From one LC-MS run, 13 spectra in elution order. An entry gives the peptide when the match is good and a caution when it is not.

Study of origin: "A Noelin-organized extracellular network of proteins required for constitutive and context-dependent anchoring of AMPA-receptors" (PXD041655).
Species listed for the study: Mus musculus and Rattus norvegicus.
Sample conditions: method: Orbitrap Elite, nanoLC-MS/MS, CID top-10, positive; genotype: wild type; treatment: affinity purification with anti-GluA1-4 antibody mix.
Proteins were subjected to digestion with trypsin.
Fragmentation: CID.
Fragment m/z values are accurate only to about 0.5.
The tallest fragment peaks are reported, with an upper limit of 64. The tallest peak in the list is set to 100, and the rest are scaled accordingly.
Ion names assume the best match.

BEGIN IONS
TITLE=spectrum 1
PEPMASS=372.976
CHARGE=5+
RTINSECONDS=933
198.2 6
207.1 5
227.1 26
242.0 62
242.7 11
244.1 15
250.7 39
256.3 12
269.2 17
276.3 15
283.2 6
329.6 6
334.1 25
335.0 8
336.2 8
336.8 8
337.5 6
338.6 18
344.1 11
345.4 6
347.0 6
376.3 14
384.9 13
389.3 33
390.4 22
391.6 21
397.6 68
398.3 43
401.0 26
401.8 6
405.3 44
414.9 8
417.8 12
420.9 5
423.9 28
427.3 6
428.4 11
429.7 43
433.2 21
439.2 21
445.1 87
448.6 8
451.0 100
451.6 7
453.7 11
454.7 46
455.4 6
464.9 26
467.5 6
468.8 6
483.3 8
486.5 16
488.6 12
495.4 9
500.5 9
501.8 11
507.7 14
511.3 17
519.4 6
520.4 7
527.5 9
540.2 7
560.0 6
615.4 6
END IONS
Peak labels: y2+ +TR at 276.3, y4+ +SH at 500.5, y4++ at 250.7, y7++ +YKD at 453.7, y8++ +M(+15.99) at 527.5, y9+++ +H at 397.6, y10+++ +C(+57.02) at 451.0, b2+ +SR at 244.1, b4+ +PG at 398.3, b5+ +L at 511.3, b5++ at 256.3, b9++ at 560.0, b11+++ +KD at 454.7
Best match: SRPGLC(+57.02)HM(+15.99)YKDSHTR
Reliability: secure
Elemental formula: C76H121N27O24S2
Precursor neutral mass: 1859.844 Da

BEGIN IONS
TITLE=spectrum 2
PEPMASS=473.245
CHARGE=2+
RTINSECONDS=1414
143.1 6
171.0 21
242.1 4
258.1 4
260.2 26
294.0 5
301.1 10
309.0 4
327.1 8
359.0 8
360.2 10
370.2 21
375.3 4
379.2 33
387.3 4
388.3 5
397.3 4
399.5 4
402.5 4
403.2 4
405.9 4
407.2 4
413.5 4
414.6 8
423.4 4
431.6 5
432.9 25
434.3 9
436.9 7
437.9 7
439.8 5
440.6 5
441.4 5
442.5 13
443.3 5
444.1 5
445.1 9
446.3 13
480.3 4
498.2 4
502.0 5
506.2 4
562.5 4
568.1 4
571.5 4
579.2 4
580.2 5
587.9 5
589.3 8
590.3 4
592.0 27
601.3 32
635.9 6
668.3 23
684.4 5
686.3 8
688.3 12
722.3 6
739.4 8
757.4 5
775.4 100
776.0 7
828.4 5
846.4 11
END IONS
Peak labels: y2+ +LK at 260.2, y3+ +D at 375.3, y5+ +PE at 601.3, y5++ at 301.1, y6+ +S at 688.3, y7+ +S at 775.4, y8+ +A at 846.4, b2+ +VA at 171.0, b3+ +S at 258.1, b7+ at 686.3, y2-H2O+ at 242.1, y7-H2O+ at 757.4, y7-H2O++ at 379.2, y8-H2O+ at 828.4, b4-H2O+ at 327.1, b7-H2O+ at 668.3, a2+ at 143.1
Best match: VASSPEDLK
Reliability: probable
Elemental formula: C40H68N10O16
Species: Mus musculus
Precursor neutral mass: 944.475 Da

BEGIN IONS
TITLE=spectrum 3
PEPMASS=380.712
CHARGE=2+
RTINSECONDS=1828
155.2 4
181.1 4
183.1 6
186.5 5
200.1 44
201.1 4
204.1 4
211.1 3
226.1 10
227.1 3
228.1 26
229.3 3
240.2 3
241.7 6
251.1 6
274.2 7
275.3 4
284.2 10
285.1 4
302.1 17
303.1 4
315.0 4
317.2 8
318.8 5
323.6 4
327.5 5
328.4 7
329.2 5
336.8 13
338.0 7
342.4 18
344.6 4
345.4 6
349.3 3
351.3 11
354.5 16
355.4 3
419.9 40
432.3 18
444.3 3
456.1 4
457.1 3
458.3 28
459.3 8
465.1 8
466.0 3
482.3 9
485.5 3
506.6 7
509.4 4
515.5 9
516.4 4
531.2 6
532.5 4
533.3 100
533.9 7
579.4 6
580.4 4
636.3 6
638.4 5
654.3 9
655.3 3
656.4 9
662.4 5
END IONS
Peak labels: y2+ +GK at 204.1, y3+ +L at 317.2, y4+ +D at 432.3, y5+ +T at 533.3, b2+ +NL at 228.1, b4+ +TD at 444.3, b2-NH3+ at 211.1, a2+ at 200.1
Best match: NLTDLGK
Reliability: favoured
Precursor neutral mass: 759.409 Da

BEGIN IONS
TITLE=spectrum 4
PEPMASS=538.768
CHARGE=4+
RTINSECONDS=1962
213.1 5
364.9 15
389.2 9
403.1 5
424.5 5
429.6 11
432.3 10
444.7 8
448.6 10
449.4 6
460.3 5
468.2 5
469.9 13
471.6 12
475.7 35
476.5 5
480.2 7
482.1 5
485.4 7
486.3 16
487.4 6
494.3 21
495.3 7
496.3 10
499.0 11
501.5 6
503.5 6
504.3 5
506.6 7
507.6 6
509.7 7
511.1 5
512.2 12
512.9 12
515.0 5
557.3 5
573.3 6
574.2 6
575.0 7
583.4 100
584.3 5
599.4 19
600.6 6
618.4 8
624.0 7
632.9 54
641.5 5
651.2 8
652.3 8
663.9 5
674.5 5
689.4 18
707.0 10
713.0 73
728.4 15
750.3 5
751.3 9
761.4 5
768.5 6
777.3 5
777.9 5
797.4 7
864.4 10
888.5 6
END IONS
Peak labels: y8++ at 432.3, y9++ +Q at 496.3, y11++ +SS at 583.4, y12++ +V at 632.9, y13++ +C(+57.02) at 713.0, y13+++ at 475.7, b4+ at 486.3, b5+ +L at 599.4, b6+ +E at 728.4, b6++ at 364.9, b7+ +C(+57.02) at 888.5, b7++ at 444.7, b8++ +V at 494.3, b4+ isotope at 487.4
Best match: RVTELEC(+57.02)VSSQANAVHSHK
Reliability: probable
Elemental formula: C88H146N30O31S
Precursor neutral mass: 2151.043 Da

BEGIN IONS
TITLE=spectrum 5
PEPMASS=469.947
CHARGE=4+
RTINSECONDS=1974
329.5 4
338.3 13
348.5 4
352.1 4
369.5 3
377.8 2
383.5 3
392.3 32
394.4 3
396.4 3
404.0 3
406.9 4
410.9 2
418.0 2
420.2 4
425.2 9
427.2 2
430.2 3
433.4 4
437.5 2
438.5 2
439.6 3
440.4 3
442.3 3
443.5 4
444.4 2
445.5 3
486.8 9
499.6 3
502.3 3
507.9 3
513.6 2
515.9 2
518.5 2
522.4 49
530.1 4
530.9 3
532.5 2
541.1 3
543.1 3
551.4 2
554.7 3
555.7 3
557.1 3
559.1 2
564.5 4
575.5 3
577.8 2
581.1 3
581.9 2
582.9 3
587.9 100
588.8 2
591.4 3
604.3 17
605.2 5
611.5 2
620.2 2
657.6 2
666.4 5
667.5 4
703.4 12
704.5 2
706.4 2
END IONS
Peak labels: y8++ at 486.8, y9++ +A at 522.4, y10++ +M at 587.9, y10+++ at 392.3, y11+++ +V at 425.2, b6+ at 604.3, b7+ +V at 703.4, b6+ isotope at 605.2, b7+ isotope at 704.5
Best match: KMGGDDVMAC(+57.02)VHDDNGR
Reliability: probable
Elemental formula: C72H117N25O28S3
Precursor neutral mass: 1875.759 Da

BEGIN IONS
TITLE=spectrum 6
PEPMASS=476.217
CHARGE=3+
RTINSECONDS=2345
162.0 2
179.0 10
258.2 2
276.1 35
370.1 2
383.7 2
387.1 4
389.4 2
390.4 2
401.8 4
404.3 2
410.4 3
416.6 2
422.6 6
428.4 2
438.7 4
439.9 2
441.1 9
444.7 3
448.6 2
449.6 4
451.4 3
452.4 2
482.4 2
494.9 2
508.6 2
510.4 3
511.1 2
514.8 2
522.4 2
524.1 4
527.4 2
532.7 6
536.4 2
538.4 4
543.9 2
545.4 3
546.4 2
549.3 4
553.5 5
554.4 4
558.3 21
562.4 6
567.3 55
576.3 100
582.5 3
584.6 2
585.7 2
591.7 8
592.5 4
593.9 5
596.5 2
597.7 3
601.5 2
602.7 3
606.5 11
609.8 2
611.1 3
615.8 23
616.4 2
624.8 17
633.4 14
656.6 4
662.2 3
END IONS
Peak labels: y1+ +C(+57.02) at 179.0, y2+ +P at 276.1, b10++ at 576.3, b11++ +P at 624.8, b10-H2O++ at 567.3, b11-H2O++ at 615.8
Best match: YPDHLHISTSPC(+57.02)
Reliability: probable
Elemental formula: C62H91N17O20S
Species: Mus musculus
Precursor neutral mass: 1425.629 Da

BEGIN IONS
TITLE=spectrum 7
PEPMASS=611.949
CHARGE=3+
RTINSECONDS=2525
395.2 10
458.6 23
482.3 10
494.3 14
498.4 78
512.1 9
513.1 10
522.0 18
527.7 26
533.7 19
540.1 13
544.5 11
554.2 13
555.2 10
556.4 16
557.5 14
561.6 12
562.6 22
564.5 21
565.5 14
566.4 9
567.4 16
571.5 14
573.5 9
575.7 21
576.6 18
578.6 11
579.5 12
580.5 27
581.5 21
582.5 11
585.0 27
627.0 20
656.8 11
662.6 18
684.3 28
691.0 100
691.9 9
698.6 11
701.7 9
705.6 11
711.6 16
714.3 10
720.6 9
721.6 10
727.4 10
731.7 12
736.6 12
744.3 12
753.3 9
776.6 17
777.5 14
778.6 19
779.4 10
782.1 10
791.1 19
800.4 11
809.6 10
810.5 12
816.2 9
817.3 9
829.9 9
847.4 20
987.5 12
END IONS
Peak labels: y3+ +YGR at 395.2, y4+ +S at 482.3, y6+ +SD at 684.3, y7+ +Y at 847.4, y15++ at 736.6, y16++ +Q at 800.4, b11+ at 987.5, b11++ at 494.3, b15++ at 720.6
Best match: YAQPAAATAAAYSDSYGR
Reliability: probable
Elemental formula: C80H116N22O28
Species: Mus musculus
Precursor neutral mass: 1832.825 Da

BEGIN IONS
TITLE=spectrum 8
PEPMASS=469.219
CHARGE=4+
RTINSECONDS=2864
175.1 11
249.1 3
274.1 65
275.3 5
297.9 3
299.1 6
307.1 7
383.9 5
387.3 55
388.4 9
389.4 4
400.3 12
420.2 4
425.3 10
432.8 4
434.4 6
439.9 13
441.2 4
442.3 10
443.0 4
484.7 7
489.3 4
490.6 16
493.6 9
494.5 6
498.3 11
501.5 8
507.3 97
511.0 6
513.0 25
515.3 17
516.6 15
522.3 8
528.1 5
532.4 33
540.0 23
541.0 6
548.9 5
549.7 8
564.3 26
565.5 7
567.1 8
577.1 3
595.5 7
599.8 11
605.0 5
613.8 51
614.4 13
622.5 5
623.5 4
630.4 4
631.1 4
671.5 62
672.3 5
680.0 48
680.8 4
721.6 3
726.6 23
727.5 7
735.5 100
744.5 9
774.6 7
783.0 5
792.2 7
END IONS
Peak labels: y1+ +R at 175.1, y2+ +V at 274.1, y3+ +L at 387.3, y4+ +Q at 515.3, y5+ +D at 630.4, b11++ at 680.0, b12++ +Q at 744.5, y4-NH3+ at 498.3, y10-H2O++ at 599.8, b9-H2O++ at 532.4, b10-H2O++ at 613.8, b11-H2O++ at 671.5, b12-H2O++ at 735.5, y3+ isotope at 388.4
Best match: EPFFHGHDNYDQLVR
Reliability: probable
Elemental formula: C85H116N24O25
Precursor neutral mass: 1872.847 Da

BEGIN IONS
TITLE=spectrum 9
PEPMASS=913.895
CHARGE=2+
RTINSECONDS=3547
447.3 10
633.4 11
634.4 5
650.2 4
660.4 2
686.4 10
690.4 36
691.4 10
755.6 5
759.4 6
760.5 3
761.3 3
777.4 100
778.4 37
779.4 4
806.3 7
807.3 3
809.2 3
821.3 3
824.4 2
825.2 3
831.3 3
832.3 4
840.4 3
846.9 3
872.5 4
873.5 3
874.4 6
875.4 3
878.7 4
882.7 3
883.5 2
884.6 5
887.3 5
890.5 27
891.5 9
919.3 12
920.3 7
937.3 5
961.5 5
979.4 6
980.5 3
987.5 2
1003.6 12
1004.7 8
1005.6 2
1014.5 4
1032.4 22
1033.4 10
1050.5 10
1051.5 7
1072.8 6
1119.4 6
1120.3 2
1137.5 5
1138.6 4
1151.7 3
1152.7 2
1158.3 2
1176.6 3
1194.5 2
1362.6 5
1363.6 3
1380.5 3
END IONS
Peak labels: nothing assigned
Best match: none found
Precursor neutral mass: 1825.775 Da

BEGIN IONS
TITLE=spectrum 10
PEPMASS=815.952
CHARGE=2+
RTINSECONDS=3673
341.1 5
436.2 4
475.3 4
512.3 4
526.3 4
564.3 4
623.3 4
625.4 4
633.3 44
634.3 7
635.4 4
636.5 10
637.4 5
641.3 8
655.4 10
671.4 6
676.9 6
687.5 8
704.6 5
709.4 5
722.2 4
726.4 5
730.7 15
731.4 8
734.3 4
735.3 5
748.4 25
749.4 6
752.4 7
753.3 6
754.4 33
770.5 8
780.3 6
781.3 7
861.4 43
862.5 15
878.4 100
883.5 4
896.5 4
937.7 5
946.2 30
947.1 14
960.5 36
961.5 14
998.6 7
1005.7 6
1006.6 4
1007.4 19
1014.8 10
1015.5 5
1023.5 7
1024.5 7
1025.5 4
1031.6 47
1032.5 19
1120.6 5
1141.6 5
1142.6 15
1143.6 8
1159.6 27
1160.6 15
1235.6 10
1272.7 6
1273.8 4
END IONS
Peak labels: y4+ at 475.3, y6+ +SA at 633.3, y7+ +D at 748.4, y8+ +L at 861.4, y9+ +V at 960.5, y10+ +A at 1031.6, y11+ +Q at 1159.6, y12+ +L at 1272.7, y13++ +T at 687.5, b7+ at 671.4, b8+ +V at 770.5, b9+ +L at 883.5, b10+ +D at 998.6, y11-H2O+ at 1141.6, y11-NH3+ at 1142.6, b4-H2O+ at 341.1, b8-H2O+ at 752.4, y6+ isotope at 634.3, y7+ isotope at 749.4, y8+ isotope at 862.5, y9+ isotope at 961.5, y10+ isotope at 1032.5, y11-NH3+ isotope at 1143.6, y11+ isotope at 1160.6, y12+ isotope at 1273.8
Best match: GLSTLQAVLDSAAEKK
Reliability: secure
Elemental formula: C70H123N19O25
Precursor neutral mass: 1629.889 Da

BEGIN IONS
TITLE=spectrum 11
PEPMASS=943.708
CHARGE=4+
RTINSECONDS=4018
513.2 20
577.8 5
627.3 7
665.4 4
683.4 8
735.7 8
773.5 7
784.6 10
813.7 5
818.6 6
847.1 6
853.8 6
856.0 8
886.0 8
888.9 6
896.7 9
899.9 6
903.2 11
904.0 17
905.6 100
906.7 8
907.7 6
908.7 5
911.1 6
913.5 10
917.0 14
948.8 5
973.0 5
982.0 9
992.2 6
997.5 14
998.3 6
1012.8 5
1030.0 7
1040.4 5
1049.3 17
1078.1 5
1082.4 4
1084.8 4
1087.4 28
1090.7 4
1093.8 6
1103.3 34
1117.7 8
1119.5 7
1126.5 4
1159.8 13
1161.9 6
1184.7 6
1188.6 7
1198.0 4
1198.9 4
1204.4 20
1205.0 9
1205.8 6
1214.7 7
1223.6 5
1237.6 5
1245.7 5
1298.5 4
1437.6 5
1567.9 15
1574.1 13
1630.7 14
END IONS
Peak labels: nothing assigned
Best match: not identified
Precursor neutral mass: 3770.803 Da

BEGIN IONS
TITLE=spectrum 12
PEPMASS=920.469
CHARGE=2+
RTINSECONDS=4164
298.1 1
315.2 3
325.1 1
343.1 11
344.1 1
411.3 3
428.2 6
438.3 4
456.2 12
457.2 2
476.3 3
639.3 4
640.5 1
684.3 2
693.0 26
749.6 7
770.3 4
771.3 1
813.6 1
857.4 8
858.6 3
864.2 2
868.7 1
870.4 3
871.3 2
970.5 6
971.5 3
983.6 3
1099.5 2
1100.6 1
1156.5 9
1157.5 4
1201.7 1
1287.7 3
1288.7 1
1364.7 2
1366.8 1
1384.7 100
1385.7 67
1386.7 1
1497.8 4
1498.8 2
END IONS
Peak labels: y4+ at 476.3, y5+ +Y at 639.3, y6+ +M at 770.3, y7+ +S at 857.4, y8+ +L at 970.5, y10+ +GE at 1156.5, y11+ +M at 1287.7, y12+ +P at 1384.7, y12++ at 693.0, y13+ +I at 1497.8, y13++ at 749.6, b4+ at 343.1, b5+ +I at 456.2, b9+ at 870.4, b10+ +L at 983.6, b13+ +SMY at 1364.7, b5-H2O+ at 438.3, a4+ at 315.2, a5+ at 428.2, b5+ isotope at 457.2, y5+ isotope at 640.5, y6+ isotope at 771.3, y7+ isotope at 858.6, b9+ isotope at 871.3, y8+ isotope at 971.5, y10+ isotope at 1157.5, y11+ isotope at 1288.7, y12+ isotope at 1385.7, y13+ isotope at 1498.8
Best match: ITGAIPMGELSMYTLSR
Reliability: secure
Elemental formula: C80H134N20O25S2
Precursor neutral mass: 1838.923 Da

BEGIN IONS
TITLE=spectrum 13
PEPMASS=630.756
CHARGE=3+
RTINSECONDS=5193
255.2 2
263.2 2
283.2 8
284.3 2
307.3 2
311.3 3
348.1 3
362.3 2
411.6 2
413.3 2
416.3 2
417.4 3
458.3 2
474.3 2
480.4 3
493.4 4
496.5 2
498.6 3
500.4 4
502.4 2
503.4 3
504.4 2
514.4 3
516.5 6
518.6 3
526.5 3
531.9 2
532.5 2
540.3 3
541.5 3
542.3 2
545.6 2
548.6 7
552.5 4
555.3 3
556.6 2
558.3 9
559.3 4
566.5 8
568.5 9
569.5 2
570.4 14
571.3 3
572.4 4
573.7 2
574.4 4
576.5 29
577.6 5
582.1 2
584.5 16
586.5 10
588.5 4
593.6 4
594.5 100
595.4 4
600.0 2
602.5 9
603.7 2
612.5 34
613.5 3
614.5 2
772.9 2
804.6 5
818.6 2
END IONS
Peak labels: nothing assigned
Best match: not identified
Precursor neutral mass: 1889.246 Da